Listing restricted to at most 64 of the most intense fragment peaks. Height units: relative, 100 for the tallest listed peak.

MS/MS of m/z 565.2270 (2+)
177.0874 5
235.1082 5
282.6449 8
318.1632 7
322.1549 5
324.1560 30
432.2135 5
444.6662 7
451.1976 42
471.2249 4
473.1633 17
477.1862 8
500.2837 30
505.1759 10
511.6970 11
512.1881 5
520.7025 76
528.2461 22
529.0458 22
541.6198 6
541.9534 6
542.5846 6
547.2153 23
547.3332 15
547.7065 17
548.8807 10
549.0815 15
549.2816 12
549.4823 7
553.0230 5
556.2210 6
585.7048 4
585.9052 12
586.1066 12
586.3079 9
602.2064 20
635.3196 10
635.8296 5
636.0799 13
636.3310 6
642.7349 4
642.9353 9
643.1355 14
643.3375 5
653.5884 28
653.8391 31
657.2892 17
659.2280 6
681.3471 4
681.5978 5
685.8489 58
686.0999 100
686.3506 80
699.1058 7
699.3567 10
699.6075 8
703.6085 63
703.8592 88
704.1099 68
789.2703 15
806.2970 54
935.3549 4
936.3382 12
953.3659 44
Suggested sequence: NDNEEGFFSA
Est. probability: 99%
Elemental formula: C48H64N12O20
Explained intensity: 20%
Backbone bonds with an ion: 5 of 9
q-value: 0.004
From protein: Fibrinogen beta chain (FGB, P02675)
Residues: 34-43
Species: Homo sapiens
Precursor neutral mass: 1128.439 Da
Annotation: 177.0874 -> y2 | 324.1560 -> y3 | 471.2249 -> y4 | 528.2461 -> y5 | 657.2892 -> y6 | 473.1633 -> b4 | 602.2064 -> b5 | 659.2280 -> b6 | 806.2970 -> b7 | 953.3659 -> b8 | 789.2703 -> b7-NH3 | 935.3549 -> b8-H2O | 936.3382 -> b8-NH3 | 556.2210 -> parent-H2O^2

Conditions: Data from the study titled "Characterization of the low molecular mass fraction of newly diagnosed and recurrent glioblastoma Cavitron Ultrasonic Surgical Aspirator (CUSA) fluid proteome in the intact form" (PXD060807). The biological material was derived from Homo sapiens. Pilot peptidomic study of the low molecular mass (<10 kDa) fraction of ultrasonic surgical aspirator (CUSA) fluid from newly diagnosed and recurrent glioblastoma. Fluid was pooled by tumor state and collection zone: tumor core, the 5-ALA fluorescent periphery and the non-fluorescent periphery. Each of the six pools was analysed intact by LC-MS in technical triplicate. Conditions of this sample: material: CUSA fluid from 5-ALA negative periphery; clinical group: newly diagnosed glioblastoma; extract: <10 kDa filtrate, intact peptides (FASP); pooling: pooled across patients. Keep in mind that nobody digested this sample with a protease before measuring it. The measurements were made on LTQ Orbitrap Elite.